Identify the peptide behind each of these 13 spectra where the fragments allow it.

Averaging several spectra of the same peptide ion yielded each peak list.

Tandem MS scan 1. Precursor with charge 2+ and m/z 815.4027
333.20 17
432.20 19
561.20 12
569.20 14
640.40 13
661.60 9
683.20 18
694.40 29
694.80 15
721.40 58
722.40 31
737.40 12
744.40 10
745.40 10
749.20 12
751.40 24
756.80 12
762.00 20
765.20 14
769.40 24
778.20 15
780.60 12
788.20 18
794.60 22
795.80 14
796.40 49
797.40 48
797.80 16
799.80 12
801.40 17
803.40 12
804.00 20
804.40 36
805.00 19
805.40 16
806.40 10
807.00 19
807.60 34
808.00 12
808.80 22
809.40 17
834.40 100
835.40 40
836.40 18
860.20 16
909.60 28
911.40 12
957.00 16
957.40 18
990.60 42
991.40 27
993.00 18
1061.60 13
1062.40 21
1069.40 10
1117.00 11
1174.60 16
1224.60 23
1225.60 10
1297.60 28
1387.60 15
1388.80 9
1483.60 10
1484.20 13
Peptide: IEYYAGVLC[Carbamidomethyl]EVWK
Confidence: 99%
Other candidates: none
Peak labels:
ion	m/z
y2	333.20
y3	432.20
y4	561.20
y5	721.40
y6	834.40
y8	990.60
y9	1061.60
y10	1224.60
y11	1387.60
y11(2+)	694.40
b4	569.20
b5	640.40
b7	796.40
b8	909.60
b9	1069.40
b11	1297.60
b12	1483.60
y5 M+1	722.40
y6 M+1	835.40
y8 M+1	991.40
y10 M+1	1225.60

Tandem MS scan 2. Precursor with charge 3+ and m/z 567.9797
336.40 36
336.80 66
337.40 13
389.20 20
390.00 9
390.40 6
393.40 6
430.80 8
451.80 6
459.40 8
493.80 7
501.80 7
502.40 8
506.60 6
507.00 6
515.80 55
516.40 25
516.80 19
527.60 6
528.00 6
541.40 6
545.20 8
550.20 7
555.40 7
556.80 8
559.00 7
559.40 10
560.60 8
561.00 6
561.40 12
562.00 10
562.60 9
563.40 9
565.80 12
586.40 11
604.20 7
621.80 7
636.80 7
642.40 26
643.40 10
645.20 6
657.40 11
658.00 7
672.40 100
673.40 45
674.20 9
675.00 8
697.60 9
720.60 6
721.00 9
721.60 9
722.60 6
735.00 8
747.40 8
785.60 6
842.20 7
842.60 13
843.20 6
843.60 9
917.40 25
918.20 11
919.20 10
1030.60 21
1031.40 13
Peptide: FIQPTC[Carbamidomethyl]LGLPVEISK
Confidence: 90%
Other candidates: none
Peak labels:
ion	m/z
y6	672.40
y6(2+)	336.80
y7	785.60
y7(2+)	393.40
y8	842.60
y12(2+)	657.40
y13(2+)	721.60
b3	389.20
b6	747.40
b7(2+)	430.80
b8	917.40
b8(2+)	459.40
b9	1030.60
b9(2+)	515.80
b13(2+)	735.00
prec-18(3+)	562.00
y6 M+1	673.40
b9 M+1	1031.40

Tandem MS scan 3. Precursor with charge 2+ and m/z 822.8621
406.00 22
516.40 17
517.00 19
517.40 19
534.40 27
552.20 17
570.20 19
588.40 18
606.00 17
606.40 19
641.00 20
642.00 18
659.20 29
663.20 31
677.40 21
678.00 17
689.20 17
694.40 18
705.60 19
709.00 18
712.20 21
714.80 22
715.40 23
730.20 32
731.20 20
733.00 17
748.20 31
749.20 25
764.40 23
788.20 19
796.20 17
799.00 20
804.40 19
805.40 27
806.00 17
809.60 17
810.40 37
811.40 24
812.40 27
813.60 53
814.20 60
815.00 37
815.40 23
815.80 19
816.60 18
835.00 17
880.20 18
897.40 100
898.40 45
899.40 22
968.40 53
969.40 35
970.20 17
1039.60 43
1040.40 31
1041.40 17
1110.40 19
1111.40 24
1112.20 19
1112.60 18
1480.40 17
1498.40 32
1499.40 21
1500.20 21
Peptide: DTSSGSAAASFEQMQK
Confidence: 99%
Other candidates: none
Peak labels:
ion	m/z
y3	406.00
y4	534.40
y5	663.20
y6	810.40
y7	897.40
y8	968.40
y9	1039.60
y10	1110.40
y14(2+)	714.80
b7	606.40
b8	677.40
b9	748.20
b12	1111.40
b15	1498.40
b8-18	659.20
b9-18	730.20
prec-18(2+)	814.20
y6 M+1	811.40
y7 M+1	898.40
y8 M+1	969.40
y9 M+1	1040.40
b15 M+1	1499.40

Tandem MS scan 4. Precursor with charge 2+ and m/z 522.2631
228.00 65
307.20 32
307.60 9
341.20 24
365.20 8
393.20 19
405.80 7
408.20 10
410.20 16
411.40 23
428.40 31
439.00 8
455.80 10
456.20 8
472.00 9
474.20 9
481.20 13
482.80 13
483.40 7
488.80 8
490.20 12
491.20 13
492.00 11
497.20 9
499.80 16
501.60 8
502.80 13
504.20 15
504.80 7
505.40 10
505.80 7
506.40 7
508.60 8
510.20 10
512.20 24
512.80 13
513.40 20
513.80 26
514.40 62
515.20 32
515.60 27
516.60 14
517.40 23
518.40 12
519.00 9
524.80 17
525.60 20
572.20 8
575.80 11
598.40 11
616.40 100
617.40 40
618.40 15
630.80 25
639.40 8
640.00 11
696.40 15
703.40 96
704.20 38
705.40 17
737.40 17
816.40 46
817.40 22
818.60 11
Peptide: LNISPPDC[Carbamidomethyl]K
Confidence: 99%
Other candidates: none
Peak labels:
ion	m/z
y2	307.20
y5	616.40
y6	703.40
y7	816.40
b2	228.00
b3	341.20
b4	428.40
b7	737.40
b4-18	410.20
y5 M+1	617.40
y7 M+1	817.40

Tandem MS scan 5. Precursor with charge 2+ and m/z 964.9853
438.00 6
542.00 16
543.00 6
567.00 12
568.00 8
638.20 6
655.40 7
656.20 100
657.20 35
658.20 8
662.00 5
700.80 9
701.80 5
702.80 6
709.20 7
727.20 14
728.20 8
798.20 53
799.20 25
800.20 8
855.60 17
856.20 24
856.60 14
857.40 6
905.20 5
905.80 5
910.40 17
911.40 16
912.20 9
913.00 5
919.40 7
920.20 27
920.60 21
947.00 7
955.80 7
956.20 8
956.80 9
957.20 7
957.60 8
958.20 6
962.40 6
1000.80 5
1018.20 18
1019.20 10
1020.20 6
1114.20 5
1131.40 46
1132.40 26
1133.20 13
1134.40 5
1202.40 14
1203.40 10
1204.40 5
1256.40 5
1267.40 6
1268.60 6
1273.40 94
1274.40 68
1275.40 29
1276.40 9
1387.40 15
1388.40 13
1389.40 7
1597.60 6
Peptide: M[Oxidation]QGSLEDQIIAANPLLEA
Confidence: 90%
Other candidates: none
Peak labels:
ion	m/z
y5	542.00
y6	656.20
y7	727.20
y8	798.20
y12	1267.40
b6	662.00
b8	905.20
b9	1018.20
b10	1131.40
b11	1202.40
b12	1273.40
b13	1387.40
b15	1597.60
y6-18	638.20
y7-18	709.20
b10-17	1114.20
b12-17	1256.40
prec-18(2+)	955.80
y5 M+1	543.00
y6 M+1	657.20
y7 M+1	728.20
y8 M+1	799.20
b9 M+1	1019.20
b10 M+1	1132.40
b11 M+1	1203.40
b12 M+1	1274.40
b13 M+1	1388.40

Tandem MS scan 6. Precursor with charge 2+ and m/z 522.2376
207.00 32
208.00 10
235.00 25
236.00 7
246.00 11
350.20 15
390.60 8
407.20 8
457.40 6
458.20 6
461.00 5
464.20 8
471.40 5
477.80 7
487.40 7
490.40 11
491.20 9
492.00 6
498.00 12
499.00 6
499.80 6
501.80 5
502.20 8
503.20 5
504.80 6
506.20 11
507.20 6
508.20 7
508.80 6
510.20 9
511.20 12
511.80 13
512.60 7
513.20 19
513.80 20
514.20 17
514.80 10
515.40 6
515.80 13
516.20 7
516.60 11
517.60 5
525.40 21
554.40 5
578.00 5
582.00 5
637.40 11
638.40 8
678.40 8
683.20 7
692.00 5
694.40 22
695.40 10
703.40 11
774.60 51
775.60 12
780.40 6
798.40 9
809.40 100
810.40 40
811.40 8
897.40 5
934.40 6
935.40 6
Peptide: AYDGFEDVK
Confidence: 99%
Other candidates: none
Peak labels:
ion	m/z
y4	490.40
y5	637.40
y6	694.40
y7	809.40
b3	350.20
b4	407.20
b5	554.40
b6	683.20
b7	798.40
b8	897.40
b7-18	780.40
a2	207.00
prec-18(2+)	513.20
y6 M+1	695.40
y7 M+1	810.40

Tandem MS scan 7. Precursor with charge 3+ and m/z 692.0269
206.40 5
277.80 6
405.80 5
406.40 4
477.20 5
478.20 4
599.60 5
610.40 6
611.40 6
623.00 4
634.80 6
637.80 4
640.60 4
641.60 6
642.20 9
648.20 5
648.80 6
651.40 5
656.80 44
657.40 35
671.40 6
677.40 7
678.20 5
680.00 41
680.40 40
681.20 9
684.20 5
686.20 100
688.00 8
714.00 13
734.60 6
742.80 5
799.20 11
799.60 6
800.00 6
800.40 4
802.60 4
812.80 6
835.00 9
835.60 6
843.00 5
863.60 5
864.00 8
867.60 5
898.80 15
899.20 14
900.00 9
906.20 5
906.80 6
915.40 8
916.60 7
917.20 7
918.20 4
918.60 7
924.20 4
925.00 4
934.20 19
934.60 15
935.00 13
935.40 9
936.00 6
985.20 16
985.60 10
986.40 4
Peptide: LLLLNQVGSSEDKAEAGAATS
Confidence: 99%
Other candidates: none
Peak labels:
ion	m/z
y6	477.20
b15(2+)	799.20
b16(2+)	835.00
b17(2+)	863.60
b18(2+)	898.80
b19(2+)	934.60
b20(2+)	985.20
y19-18(2+)	915.40
prec-18(3+)	686.20

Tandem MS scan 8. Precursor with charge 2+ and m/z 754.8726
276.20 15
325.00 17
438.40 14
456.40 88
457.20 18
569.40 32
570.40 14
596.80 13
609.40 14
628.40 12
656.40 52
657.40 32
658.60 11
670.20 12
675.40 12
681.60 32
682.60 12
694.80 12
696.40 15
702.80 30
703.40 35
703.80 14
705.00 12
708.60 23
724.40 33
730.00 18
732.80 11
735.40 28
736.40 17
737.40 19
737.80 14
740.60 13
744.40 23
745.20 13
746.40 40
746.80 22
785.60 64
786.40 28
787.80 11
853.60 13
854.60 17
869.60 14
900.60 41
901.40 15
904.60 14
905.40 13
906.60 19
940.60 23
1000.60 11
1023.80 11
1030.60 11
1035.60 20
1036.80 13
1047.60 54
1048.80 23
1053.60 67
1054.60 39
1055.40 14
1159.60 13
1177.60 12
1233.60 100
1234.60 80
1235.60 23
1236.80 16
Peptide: FKGEFDESLPSPR
Confidence: 99%
Other candidates: none
Peak labels:
ion	m/z
y4	456.40
y5	569.40
y6	656.40
y7	785.60
y8	900.60
y9	1047.60
y11	1233.60
y12(2+)	681.60
b2	276.20
b5	609.40
b6	724.40
b7	853.60
b8	940.60
b9	1053.60
y4-18	438.40
y9-17	1030.60
y10-17	1159.60
b9-18	1035.60
y4 M+1	457.20
y5 M+1	570.40
y7 M+1	786.40
y8 M+1	901.40
b9 M+1	1054.60
y11 M+1	1234.60

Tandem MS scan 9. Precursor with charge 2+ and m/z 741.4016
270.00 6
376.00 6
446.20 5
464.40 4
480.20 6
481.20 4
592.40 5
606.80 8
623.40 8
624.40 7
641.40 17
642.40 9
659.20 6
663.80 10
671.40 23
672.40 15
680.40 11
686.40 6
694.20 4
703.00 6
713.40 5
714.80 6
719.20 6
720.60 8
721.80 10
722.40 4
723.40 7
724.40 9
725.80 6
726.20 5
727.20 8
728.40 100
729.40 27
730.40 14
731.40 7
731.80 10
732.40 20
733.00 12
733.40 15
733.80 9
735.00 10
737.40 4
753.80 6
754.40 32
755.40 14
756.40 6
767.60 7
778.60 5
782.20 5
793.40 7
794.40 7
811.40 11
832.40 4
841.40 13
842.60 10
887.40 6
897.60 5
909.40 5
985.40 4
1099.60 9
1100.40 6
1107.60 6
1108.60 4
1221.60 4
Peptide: [Acetyl]-LNIEEIGPQALSR
Confidence: 99%
Other candidates: none
Peak labels:
ion	m/z
y4	446.20
y6	671.40
y7	728.40
y8	841.40
y10	1099.60
y11(2+)	606.80
y12(2+)	663.80
b2	270.00
b5	641.40
b6	754.40
b7	811.40
b10	1107.60
b5-18	623.40
b6-17	737.40
b7-18	793.40
prec-18(2+)	732.40
b5 M+1	642.40
y7 M+1	729.40
b6 M+1	755.40
y10 M+1	1100.40
b10 M+1	1108.60

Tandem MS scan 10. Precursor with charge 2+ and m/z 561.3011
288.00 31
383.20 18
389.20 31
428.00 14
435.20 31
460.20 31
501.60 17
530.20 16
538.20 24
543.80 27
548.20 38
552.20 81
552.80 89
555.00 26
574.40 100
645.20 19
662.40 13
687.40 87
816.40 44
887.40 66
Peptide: FSAELNATIR
Confidence: 99%
Other candidates: none
Peak labels:
ion	m/z
y3	389.20
y4	460.20
y5	574.40
y6	687.40
y7	816.40
y8	887.40
b4	435.20
b5	548.20
b6	662.40
b5-18	530.20
b6-17	645.20
prec-18(2+)	552.20

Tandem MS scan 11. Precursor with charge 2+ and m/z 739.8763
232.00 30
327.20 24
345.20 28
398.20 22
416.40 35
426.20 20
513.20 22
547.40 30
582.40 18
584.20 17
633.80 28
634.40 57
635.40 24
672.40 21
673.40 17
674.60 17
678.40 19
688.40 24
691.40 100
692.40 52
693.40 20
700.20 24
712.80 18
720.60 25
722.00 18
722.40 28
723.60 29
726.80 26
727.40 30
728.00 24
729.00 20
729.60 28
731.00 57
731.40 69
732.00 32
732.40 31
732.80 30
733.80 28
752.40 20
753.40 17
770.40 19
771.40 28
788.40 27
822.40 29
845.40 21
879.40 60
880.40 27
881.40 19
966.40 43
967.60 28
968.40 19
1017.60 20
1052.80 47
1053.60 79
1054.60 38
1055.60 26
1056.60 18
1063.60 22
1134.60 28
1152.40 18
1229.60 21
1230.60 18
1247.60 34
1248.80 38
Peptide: LVNVSSGMGSMALGR
Confidence: 99%
Other candidates: none
Peak labels:
ion	m/z
y2	232.00
y3	345.20
y4	416.40
y5	547.40
y6	634.40
y7	691.40
y8	822.40
y9	879.40
y10	966.40
y11	1053.60
y13(2+)	633.80
b3	327.20
b4	426.20
b5	513.20
b8	788.40
b9	845.40
b11	1063.60
b12	1134.60
b13	1247.60
b6-18	582.40
b8-18	770.40
b8-17	771.40
b13-18	1229.60
a4 or y4-18	398.20
prec-18(2+)	731.00
y6 M+1	635.40
y7 M+1	692.40
y9 M+1	880.40
y10 M+1	967.60
y11 M+1	1054.60

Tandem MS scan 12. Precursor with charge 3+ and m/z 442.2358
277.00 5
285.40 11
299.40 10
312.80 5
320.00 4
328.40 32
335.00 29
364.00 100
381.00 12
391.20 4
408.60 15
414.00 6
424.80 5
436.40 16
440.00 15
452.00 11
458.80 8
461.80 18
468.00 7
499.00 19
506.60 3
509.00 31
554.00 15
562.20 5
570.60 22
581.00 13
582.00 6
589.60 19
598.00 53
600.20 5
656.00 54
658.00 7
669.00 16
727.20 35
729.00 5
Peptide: NVLITGATGFM[Oxidation]GK
Confidence: 70%
Other candidates: none
Peak labels:
ion	m/z
y6	656.00
y6(2+)	328.40
y7	727.20
y7(2+)	364.00
b4	440.00
b6	598.00
b6(2+)	299.40
b7	669.00
b7(2+)	335.00
b9(2+)	414.00
b12(2+)	589.60

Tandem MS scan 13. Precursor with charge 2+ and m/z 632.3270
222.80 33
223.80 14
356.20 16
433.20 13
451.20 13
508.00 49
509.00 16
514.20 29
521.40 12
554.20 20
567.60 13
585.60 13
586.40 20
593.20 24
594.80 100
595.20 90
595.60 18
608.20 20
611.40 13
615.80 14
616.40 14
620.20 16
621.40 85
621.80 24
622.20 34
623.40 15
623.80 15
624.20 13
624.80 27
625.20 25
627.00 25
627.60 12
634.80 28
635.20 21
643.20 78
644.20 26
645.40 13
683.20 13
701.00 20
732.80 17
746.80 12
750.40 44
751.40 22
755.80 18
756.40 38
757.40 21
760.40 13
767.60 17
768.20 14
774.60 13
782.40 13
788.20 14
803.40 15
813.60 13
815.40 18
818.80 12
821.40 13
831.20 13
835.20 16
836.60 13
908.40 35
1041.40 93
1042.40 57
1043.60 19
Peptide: ELLSAELGDIFG
Confidence: 99%
Other candidates: none
Peak labels:
ion	m/z
y2	222.80
y4	451.20
y5	508.00
y6	621.40
y7	750.40
y8	821.40
y9	908.40
b3	356.20
b5	514.20
b6	643.20
b7	756.40
b10	1041.40
y4-18	433.20
b6-18	625.20
y5 M+1	509.00
b6 M+1	644.20
y7 M+1	751.40
b7 M+1	757.40
b10 M+1	1042.40

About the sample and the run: Species of origin: Danio rerio. How were the ions fragmented? By CID. Fragment m/z values are accurate only to about 0.5.